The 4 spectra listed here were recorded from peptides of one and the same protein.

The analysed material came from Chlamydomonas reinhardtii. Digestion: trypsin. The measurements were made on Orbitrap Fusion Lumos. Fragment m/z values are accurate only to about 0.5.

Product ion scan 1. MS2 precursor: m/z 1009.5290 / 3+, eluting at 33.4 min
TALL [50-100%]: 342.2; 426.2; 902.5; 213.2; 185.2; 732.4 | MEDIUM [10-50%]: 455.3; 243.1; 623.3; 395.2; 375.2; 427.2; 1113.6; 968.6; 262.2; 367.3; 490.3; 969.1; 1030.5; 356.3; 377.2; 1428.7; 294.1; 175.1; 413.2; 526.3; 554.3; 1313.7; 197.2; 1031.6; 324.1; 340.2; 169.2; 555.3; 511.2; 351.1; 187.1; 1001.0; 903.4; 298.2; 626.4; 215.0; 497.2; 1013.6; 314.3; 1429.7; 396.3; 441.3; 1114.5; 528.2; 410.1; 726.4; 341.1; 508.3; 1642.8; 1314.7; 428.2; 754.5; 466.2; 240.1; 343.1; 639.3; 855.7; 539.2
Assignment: VLELVAETTAPPVTLDSLM[Oxidation]QGINQDISR
Chance of being right: 0.99
Peak labels:
y1 175.1
a2 185.2
b2 213.2
y2 262.2
a3 314.3
b3 342.2
y3 375.2
b4 455.3
y4 490.3
a5 526.3
b5 554.3
y6 732.4
b7 754.5
y8 902.5
y18²⁺ 1001.0
y9-NH3 1013.6
y9 1030.5
y9 13C 1031.6

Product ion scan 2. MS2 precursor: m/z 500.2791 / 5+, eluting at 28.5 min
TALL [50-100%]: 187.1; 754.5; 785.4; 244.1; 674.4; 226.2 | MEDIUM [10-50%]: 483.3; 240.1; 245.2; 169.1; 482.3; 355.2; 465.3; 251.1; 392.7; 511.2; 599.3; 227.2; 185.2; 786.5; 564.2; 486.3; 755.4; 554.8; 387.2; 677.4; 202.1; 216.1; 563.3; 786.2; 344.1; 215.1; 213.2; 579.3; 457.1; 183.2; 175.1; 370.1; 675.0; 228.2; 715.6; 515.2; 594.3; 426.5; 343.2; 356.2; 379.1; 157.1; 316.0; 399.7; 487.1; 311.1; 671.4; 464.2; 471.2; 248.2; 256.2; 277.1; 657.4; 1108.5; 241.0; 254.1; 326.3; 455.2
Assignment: AAIVDEVLNPKPAAPEKPAAAAEPK
Chance of being right: 0.99
Peak labels:
y3²⁺ 187.1
y2-H2O 226.2
y2 244.1
b3 256.2
b4 355.2
y5 515.2
y11²⁺ 554.8
y17³⁺ 563.3
b6 599.3
y7 657.4
y14²⁺ 674.4
y8 754.5
y8 13C 755.4
y11 1108.5

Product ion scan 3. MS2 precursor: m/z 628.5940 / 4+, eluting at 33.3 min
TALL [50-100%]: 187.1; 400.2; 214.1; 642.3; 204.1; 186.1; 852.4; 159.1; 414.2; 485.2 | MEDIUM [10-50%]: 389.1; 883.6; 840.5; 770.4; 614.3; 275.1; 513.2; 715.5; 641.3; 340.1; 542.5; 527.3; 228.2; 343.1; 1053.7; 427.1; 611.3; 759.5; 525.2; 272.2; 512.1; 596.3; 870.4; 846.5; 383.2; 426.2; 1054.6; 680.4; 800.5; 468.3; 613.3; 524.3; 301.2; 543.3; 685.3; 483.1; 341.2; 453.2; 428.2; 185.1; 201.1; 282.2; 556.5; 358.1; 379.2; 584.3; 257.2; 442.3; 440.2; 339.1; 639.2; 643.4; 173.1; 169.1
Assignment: NVEAAEAALNVAAAYGIIKPEQLR
Chance of being right: 0.98
Peak labels:
a2 186.1
b2 214.1
b3 343.1
b4 414.2
y7²⁺ 442.3
b5 485.2
y9²⁺ or y4-H2O 527.3
b6-H2O 596.3
b13²⁺ 613.3
b6 614.3
y5 642.3
y5 13C 643.4
b7 685.3
y13²⁺ 715.5
y6 770.4
y7 883.6
y9 1053.7

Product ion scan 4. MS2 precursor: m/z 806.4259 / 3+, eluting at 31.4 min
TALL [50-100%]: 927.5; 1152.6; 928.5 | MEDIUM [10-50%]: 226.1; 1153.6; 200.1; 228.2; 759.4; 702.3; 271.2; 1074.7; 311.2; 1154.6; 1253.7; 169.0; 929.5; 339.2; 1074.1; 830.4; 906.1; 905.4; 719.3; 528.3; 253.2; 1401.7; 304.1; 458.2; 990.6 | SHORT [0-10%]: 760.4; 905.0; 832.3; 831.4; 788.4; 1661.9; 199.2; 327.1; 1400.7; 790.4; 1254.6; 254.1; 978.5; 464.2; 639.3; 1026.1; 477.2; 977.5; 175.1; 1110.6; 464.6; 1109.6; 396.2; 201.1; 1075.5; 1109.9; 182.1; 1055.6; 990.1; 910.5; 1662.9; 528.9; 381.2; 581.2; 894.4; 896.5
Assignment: AKAPAGLFGGFFTPKPAGPTAEER
Chance of being right: 0.99
Peak labels:
y1 175.1
b2-H2O 182.1
b2 200.1
b3-H2O 253.2
b3 271.2
y2 304.1
y9²⁺ 464.2
y10²⁺ 528.3
y6 702.3
y7 759.4
y7 13C 760.4
y8 830.4
y17²⁺ 905.4
y9-NH3 910.5
y9 927.5
y9 13C 928.5
y19²⁺ 990.1
y10 1055.6
y21²⁺ 1074.1
y22²⁺ 1109.6
y11 1152.6
y11 13C 1153.6
y12 1253.7
y12 13C 1254.6
y13 1400.7
y16 1661.9
y16 13C 1662.9

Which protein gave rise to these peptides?
NAD(P)-binding domain-containing protein (CHLRE_06g269050v5, A0A2K3DN68).

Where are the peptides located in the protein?
NVEAAEAALNVAAAYGIIKPEQLR (127-150), VLELVAETTAPPVTLDSLMQGINQDISR (314-341), AAIVDEVLNPKPAAPEKPAAAAEPK (454-478), AKAPAGLFGGFFTPKPAGPTAEER (523-546).

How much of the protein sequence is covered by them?
The protein has 898 residues and they cover 101 of them (11%).